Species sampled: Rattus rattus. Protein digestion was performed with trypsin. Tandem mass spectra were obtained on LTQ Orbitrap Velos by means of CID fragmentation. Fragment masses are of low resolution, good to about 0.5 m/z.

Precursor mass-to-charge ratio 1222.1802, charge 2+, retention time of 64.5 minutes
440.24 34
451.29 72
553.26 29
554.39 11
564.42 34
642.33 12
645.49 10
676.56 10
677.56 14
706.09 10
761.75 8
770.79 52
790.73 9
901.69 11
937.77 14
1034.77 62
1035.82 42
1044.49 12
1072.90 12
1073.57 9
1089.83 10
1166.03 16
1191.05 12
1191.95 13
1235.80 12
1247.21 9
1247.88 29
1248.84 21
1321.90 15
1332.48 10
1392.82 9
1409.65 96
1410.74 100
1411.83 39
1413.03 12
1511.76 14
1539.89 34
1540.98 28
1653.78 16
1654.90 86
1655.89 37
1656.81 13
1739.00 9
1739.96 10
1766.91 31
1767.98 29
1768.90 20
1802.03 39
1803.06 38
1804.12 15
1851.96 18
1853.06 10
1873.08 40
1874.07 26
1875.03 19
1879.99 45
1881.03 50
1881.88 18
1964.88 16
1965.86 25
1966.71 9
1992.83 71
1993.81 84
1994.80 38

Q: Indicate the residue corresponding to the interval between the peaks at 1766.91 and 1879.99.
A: The step is 113.08; leucine or isoleucine (L/I) has residue mass 113.08 and matches it.

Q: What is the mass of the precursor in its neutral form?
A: That works out to 2442.346 Da: (m/z − 1.00728) × 2.

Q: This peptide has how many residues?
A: It contains 19 residues.

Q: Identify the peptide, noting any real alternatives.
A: [Acetyl]-ASVGTLAFDEYGRPFLIIK[iTRAQ8plex]
Probability correct: 99%

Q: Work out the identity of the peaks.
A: b5-H2O 440.24 | y1 451.29 | b6-H2O 553.26 | b6-H2O 13C 554.39 | y2 564.42 | b7 642.33 | y3 677.56 | y9++ 706.09 | y10++ 770.79 | y4 790.73 | y12++ 901.69 | y5 937.77 | y6 1034.77 | y6 13C 1035.82 | y16++ 1072.90 | y8 1247.88 | y8 13C 1248.84 | b13 1409.65 | y9 1410.74 | y9 13C 1411.83 | y10 1539.89 | y10 13C 1540.98 | b15 1653.78 | y11 1654.90 | y11 13C 1655.89 | b16 1766.91 | b16 13C 1767.98 | y12 1802.03 | y12 13C 1803.06 | a17 1851.96 | y13 1873.08 | y13 13C 1874.07 | b17 1879.99 | b17 13C 1881.03

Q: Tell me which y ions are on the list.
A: y1, y2, y3, y4, y5, y6, y8, y9, y10, y11, y12, y13 and y16.

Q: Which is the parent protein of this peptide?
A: T-complex protein 1 subunit epsilon (Cct5, Q68FQ0, Rattus norvegicus), residues 2 to 20.